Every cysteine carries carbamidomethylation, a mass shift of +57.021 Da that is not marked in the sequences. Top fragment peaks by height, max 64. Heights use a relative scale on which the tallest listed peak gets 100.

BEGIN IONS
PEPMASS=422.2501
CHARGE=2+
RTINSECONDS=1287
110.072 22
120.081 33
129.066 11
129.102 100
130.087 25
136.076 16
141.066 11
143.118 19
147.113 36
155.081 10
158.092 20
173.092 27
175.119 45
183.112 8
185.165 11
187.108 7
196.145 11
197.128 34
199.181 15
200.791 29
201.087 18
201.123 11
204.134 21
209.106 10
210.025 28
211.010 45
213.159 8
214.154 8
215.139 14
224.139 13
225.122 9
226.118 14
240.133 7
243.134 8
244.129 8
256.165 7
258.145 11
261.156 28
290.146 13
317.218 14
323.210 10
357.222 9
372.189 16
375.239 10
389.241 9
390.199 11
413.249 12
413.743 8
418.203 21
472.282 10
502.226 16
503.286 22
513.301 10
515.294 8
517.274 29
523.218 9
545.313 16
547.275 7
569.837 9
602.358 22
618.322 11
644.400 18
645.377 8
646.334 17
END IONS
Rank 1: QLVLENK
Posterior probability: 99%
Close rivals: none
Modifications: none
Molecular formula: C37H66N10O12
Calculated mass: 842.4862 Da
Backbone bonds with an ion: 4 of 6
Order not shown by the fragments: Q1-V3
Peak identities:
* 129.102 = y1-H2O
* 147.113 = y1
* 261.156 = y2
* 130.087 = y1-NH3
* 503.286 = y4
* 372.189 = y3-H2O
* 224.139 = b2-H2O
* 413.249 = precursor-H2O++
* 390.199 = y3
* 323.210 = b3-H2O
* 225.122 = b2-NH3
* 214.154 = a2
* 244.129 = y2-NH3

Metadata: The origin of the sample is Tenebrio molitor. Recorded for this sample: material: ovary; time: 1 days post-eclosion. The digesting enzyme was trypsin. Instrument = Q Exactive HF; fragmentation = HCD.